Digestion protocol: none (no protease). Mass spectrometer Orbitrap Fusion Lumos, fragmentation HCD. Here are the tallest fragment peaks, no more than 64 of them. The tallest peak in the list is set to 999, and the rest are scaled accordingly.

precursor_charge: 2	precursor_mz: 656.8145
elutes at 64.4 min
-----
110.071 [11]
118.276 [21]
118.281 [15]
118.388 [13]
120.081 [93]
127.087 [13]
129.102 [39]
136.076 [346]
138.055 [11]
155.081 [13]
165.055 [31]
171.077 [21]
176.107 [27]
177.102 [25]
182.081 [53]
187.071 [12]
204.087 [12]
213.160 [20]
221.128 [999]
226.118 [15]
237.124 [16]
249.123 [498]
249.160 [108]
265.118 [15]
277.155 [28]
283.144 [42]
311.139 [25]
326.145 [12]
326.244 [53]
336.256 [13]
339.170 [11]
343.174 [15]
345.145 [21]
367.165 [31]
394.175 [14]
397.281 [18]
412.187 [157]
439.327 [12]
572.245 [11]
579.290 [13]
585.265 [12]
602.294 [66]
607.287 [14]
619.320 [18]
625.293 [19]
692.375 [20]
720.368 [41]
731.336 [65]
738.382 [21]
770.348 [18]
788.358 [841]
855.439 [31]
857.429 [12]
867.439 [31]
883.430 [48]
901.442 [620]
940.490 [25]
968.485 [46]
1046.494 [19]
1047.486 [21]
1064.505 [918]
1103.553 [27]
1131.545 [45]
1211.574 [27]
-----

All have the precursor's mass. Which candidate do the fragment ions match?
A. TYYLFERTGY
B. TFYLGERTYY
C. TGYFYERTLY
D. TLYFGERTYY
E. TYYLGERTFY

Result: B, TFYLGERTYY.

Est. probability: 0.99
Identified fragments:
221.128,a2
1064.505,y8
788.358,y6
901.442,y7
249.123,b2
136.076,immonium Y
412.187,b3
249.160,int YL-CO
120.081,immonium F
602.294,y4
731.336,y5
182.081,y1
883.430,y7-H2O
968.485,b8
1131.545,b9
283.144,int FY-CO
867.439,b7
277.155,int YL
1103.553,a9
1211.574,y9
940.490,a8
311.139,int FY
345.145,y2
1047.486,y8-NH3
1046.494,y8-H2O
770.348,y6-H2O
237.124,int TY-CO
343.174,int GER
265.118,int TY
394.175,b3-H2O
585.265,y4-NH3
187.071,int GE